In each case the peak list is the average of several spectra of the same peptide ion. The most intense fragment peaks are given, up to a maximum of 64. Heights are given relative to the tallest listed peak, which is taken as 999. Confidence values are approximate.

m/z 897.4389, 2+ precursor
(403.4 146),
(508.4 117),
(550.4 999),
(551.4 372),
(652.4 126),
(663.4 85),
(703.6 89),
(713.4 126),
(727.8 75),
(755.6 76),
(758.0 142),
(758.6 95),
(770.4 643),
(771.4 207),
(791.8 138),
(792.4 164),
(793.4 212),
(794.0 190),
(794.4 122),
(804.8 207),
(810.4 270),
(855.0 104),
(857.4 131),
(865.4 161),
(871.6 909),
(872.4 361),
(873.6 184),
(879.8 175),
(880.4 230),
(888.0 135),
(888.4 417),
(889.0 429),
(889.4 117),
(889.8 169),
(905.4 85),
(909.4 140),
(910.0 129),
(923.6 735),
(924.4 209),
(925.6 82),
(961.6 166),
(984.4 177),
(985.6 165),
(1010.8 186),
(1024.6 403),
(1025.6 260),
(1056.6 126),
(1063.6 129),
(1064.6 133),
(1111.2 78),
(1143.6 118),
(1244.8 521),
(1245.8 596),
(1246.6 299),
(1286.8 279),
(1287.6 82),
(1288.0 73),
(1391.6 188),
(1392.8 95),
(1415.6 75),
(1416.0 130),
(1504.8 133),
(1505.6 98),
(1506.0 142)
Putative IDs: {"Q[-17.0265]PAVEGSSAITGYFIDR": "99%"}
Modified residues: cyclisation to pyroglutamate on Q1 | Formula: C80H120N20O27 | Share of listed intensity explained: 61% | Bond coverage: 11 of 16 | Order not shown by the fragments: Q1-A3, G6-S7, S8-A9, D16-R17
Fragment assignments: 550.4 = y4, 871.6 = y7, 923.6 = b10, 770.4 = y6, 1244.8 = b13, 888.4 = p-H2O²⁺, 1024.6 = b11, 551.4 = y4+i, 872.4 = y7+i, 1286.8 = y12, 810.4 = b9, 1025.6 = b11+i, 793.4 = b9-NH3 or y15²⁺, 924.4 = b10+i, 771.4 = y6+i, 1391.6 = b14, 984.4 = y8, 792.4 = b9-H2O, 403.4 = y3, 758.0 = y14²⁺, 1064.6 = b12-NH3, 1504.8 = b15, 1416.0 = y13, 1063.6 = b12-H2O, 652.4 = b7, 713.4 = y5, 508.4 = b5, 905.4 = b10-H2O

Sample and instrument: The sample was obtained from Danio rerio. The peptide ions were fragmented by CID. Fragment tolerance: 0.5 m/z.